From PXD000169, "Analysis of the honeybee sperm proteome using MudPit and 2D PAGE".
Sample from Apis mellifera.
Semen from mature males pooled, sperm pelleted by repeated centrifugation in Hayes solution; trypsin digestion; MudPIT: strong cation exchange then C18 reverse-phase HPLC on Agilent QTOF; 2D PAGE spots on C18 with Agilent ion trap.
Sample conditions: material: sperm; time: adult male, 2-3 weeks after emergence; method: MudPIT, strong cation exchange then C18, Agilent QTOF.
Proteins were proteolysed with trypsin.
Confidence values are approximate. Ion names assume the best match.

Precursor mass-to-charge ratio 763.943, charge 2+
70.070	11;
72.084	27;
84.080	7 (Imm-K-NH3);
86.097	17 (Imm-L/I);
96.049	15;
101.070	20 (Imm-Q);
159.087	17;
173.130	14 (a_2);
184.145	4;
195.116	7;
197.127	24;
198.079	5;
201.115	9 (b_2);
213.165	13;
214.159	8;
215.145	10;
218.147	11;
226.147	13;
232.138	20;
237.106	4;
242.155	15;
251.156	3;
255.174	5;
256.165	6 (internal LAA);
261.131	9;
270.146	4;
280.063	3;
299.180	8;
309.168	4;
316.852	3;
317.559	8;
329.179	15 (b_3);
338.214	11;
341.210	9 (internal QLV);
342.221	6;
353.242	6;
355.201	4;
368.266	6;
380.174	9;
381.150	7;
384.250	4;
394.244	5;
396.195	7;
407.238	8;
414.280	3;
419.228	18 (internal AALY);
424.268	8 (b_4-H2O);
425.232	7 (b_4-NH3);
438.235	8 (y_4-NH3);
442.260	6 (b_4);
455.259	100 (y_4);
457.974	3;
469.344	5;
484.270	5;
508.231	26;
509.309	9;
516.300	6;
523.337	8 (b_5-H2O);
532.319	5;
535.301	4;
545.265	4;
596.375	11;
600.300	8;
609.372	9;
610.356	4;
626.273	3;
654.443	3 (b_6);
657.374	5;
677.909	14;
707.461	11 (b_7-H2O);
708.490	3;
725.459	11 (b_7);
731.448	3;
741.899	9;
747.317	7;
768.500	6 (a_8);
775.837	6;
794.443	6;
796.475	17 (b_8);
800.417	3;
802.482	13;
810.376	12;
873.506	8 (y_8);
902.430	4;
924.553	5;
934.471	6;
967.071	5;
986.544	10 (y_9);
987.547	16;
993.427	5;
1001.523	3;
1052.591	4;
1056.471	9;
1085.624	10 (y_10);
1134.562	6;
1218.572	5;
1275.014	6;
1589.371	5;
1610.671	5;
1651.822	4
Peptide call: SLQLVLAALYPPNK, 0.90
Chemical formula: C72H119N17O19
Calculated mass: 1525.8868 Da
Intensity explained: 35%
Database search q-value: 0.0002
Precursor neutral mass: 1525.871 Da